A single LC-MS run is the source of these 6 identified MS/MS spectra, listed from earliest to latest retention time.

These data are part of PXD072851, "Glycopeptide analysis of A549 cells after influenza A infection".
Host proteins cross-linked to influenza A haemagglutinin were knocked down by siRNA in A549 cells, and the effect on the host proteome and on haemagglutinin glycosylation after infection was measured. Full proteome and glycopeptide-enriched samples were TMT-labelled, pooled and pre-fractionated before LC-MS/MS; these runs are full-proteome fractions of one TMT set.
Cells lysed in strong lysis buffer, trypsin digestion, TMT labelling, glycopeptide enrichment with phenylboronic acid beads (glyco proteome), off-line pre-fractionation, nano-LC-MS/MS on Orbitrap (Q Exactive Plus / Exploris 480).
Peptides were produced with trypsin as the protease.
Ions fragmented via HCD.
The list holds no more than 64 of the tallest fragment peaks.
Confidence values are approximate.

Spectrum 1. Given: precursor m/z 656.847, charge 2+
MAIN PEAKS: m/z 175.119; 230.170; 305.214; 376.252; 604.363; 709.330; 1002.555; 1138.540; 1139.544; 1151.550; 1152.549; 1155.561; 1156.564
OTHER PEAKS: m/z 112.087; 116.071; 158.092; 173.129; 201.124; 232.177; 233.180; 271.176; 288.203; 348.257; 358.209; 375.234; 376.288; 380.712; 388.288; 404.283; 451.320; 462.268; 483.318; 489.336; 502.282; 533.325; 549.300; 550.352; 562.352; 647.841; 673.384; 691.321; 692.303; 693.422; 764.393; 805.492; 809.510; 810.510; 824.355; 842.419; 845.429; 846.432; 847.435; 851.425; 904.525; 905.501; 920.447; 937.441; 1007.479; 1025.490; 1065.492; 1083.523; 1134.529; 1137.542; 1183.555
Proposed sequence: (tmtpro)-ALDC(cam)SSSIR 0.99
Calculated mass: 1311.6777 Da
Matched intensity: 41%
Bonds covered: 8 of 8
Species: Homo sapiens
Residues the ladder does not order: none
Matched peaks: 175.119 -> y1 +R, 288.203 -> y2 +I, 375.234 -> y3 +S, 462.268 -> y4 +S, 549.300 -> y5 +S, 709.330 -> y6 +C(cam), 824.355 -> y7 +D, 937.441 -> y8 +L, 376.252 -> b1 +(tmtpro)-A, 489.336 -> b2 +L, 604.363 -> b3 +D, 764.393 -> b4 +C(cam), 851.425 -> b5 +S, 1025.490 -> b7 +SS, 158.092 -> y1-NH3, 271.176 -> y2-NH3, 358.209 -> y3-NH3, 691.321 -> y6-H2O, 692.303 -> y6-NH3, 920.447 -> b6-H2O, 1007.479 -> b7-H2O, 348.257 -> a1, 647.841 -> precursor-H2O^2+, 112.087 -> R-NH3 immonium, 305.214 -> whole tag

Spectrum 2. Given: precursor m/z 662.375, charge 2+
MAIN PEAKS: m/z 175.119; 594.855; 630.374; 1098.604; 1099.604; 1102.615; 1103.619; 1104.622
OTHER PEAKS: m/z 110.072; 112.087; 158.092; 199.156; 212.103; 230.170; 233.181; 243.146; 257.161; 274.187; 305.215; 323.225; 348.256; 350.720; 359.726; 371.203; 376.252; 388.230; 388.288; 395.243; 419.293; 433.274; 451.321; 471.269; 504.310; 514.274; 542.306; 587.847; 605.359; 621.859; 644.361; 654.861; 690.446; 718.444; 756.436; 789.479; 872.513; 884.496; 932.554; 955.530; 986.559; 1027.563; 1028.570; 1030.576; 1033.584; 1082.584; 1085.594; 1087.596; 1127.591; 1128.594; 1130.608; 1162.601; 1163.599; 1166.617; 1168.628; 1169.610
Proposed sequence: (tmtpro)-AQTLAM(ox)NVR 0.90
Calculated mass: 1322.7301 Da
Matched intensity: 40%
Bonds covered: 8 of 8
Species: Homo sapiens
Residues the ladder does not order: none
Matched peaks: 175.119 -> y1 +R, 274.187 -> y2 +V, 388.230 -> y3 +N, 376.252 -> b1 +(tmtpro)-A, 504.310 -> b2 +Q, 605.359 -> b3 +T, 718.444 -> b4 +L, 789.479 -> b5 +A, 158.092 -> y1-NH3, 257.161 -> y2-NH3, 371.203 -> y3-NH3, 471.269 -> y4-CH4SO, 542.306 -> y5-CH4SO, 756.436 -> y7-CH4SO, 884.496 -> y8-CH4SO, 872.513 -> b6-CH4SO, 986.559 -> b7-CH4SO, 348.256 -> a1, 690.446 -> a4, 630.374 -> precursor-CH4SO^2+, 112.087 -> R-NH3 immonium, 305.215 -> whole tag

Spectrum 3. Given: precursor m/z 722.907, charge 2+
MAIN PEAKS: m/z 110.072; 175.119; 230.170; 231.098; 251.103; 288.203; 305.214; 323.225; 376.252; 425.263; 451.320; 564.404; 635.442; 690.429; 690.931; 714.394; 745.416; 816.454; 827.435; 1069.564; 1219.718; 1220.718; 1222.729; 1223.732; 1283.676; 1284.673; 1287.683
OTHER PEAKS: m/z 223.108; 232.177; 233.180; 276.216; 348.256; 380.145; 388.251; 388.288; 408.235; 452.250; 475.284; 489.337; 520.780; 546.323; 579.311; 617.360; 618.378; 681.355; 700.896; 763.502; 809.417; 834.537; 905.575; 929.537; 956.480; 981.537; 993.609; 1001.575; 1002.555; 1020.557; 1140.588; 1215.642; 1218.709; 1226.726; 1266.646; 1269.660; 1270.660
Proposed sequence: (tmtpro)-ALEATTEHIR 0.99
Calculated mass: 1443.8006 Da
Matched intensity: 27%
Bonds covered: 6 of 9
Species: Homo sapiens
Residues the ladder does not order: A4-E7
Matched peaks: 175.119 -> y1 +R, 288.203 -> y2 +I, 425.263 -> y3 +H, 827.435 -> y7, 956.480 -> y8 +E, 1069.564 -> y9 +L, 376.252 -> b1 +(tmtpro)-A, 489.337 -> b2 +L, 618.378 -> b3 +E, 1020.557 -> b7, 579.311 -> b8^2+ +H, 408.235 -> y3-NH3, 348.256 -> a1, 714.394 -> precursor-NH3^2+, 110.072 -> H immonium, 305.214 -> whole tag
Probable co-eluting peptide: (tmtpro)-M(ox)SAAQALK(tmtpro) (2+, m/z 722.43): 451.320 -> y1, 564.404 -> y2, 635.442 -> y3, 681.355 -> b4, 763.502 -> y4, 809.417 -> b5, 834.537 -> y5, 905.575 -> y6

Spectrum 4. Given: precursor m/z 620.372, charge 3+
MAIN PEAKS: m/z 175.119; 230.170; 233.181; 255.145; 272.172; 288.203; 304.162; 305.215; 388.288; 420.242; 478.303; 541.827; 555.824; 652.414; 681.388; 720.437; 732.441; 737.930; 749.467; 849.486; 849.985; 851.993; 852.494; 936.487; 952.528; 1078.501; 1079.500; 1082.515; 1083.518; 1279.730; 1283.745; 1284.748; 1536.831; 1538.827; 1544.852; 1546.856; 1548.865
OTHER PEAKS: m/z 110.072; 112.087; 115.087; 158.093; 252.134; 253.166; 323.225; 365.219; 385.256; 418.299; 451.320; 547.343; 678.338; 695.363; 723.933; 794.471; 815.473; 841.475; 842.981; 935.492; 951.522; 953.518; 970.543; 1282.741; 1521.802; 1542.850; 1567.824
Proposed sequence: (tmtpro)-DSGNK(tmtpro)PPGLLPR 0.99
Calculated mass: 1858.0922 Da
Matched intensity: 34%
Bonds covered: 8 of 11
Species: Homo sapiens
Residues the ladder does not order: S2-N4, P7-G8
Matched peaks: 175.119 -> y1 +R, 272.172 -> y2 +P, 385.256 -> y3 +L, 652.414 -> y6 +PGL, 749.467 -> y7 +P, 720.437 -> y11^2+, 420.242 -> b1 +(tmtpro)-D, 678.338 -> b4 +SGN, 555.824 -> b5^2+ +K(tmtpro), 681.388 -> b8^2+ +PPG, 737.930 -> b9^2+ +L, 794.471 -> b10^2+ +L, 158.093 -> y1-NH3, 255.145 -> y2-NH3, 732.441 -> y7-NH3, 252.134 -> PPG internal, 365.219 -> PPGL internal, 478.303 -> PPGLL internal, 112.087 -> R-NH3 immonium, 305.215 -> whole tag

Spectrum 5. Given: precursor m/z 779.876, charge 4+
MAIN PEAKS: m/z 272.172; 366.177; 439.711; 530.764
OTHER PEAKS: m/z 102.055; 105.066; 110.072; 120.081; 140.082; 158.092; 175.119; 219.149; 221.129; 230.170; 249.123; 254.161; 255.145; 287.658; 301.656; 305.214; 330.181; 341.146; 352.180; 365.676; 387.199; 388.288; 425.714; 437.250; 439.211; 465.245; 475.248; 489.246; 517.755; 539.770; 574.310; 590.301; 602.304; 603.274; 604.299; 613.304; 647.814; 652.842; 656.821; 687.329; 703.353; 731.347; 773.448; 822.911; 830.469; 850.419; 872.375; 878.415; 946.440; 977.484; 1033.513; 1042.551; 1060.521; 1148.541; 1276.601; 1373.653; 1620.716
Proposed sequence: (tmtpro)-C(cam)HEFVTFSC(cam)PGADK(tmtpro)GPDTDDPR 0.99
Calculated mass: 3115.4625 Da
Matched intensity: 82%
Bonds covered: 15 of 21
Species: Homo sapiens
Residues the ladder does not order: P10-D13, G15-D17, T18-D19
Matched peaks: 175.119 -> y1 +R, 272.172 -> y2 +P, 387.199 -> y3 +D, 603.274 -> y5 +TD, 872.375 -> y8 +GPD, 652.842 -> y9^2+ +K(tmtpro), 822.911 -> y13^2+, 946.440 -> y15^2+ +SC(cam), 465.245 -> b1 +(tmtpro)-C(cam), 602.304 -> b2 +H, 301.656 -> b2^2+, 731.347 -> b3 +E, 366.177 -> b3^2+, 878.415 -> b4 +F, 439.711 -> b4^2+, 977.484 -> b5 +V, 489.246 -> b5^2+, 539.770 -> b6^2+ +T, 613.304 -> b7^2+ +F, 656.821 -> b8^2+ +S, 158.092 -> y1-NH3, 254.161 -> y2-H2O, 255.145 -> y2-NH3, 1060.521 -> b6-H2O, 530.764 -> b6-H2O^2+, 604.299 -> b7-H2O^2+, 647.814 -> b8-H2O^2+, 437.250 -> a1, 574.310 -> a2, 703.353 -> a3, 850.419 -> a4, 221.129 -> TF-CO internal, 249.123 -> TF internal, 341.146 -> PGAD internal, 773.448 -> PGADK(tmtpro) internal, 830.469 -> PGADK(tmtpro)G internal, 102.055 -> E immonium, 110.072 -> H immonium, 120.081 -> F immonium, 305.214 -> whole tag

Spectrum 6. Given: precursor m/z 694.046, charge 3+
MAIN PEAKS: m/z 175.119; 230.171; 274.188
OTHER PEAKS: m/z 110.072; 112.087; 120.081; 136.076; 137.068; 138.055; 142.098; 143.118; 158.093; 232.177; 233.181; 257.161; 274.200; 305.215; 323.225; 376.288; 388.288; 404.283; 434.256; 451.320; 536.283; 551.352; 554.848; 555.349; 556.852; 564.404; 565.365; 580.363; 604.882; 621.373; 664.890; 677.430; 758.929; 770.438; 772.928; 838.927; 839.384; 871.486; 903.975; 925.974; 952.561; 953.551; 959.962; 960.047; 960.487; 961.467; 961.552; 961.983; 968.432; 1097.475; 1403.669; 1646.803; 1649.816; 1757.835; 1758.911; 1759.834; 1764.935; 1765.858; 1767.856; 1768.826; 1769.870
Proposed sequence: (tmtpro)-VFK(tmtpro)EESSEFDVR 0.99
Calculated mass: 2079.1134 Da
Matched intensity: 57%
Bonds covered: 9 of 11
Species: Homo sapiens
Residues the ladder does not order: S7-E8, F9-D10
Matched peaks: 175.119 -> y1 +R, 274.188 -> y2 +V, 536.283 -> y4 +FD, 839.384 -> y7 +SSE, 968.432 -> y8 +E, 1097.475 -> y9 +E, 838.927 -> y11^2+ +FK(tmtpro), 404.283 -> b1 +(tmtpro)-V, 551.352 -> b2 +F, 556.852 -> b4^2+ +K(tmtpro)E, 621.373 -> b5^2+ +E, 664.890 -> b6^2+ +S, 772.928 -> b8^2+ +SE, 903.975 -> b10^2+ +FD, 158.093 -> y1-NH3, 257.161 -> y2-NH3, 376.288 -> a1, 112.087 -> R-NH3 immonium, 120.081 -> F immonium, 305.215 -> whole tag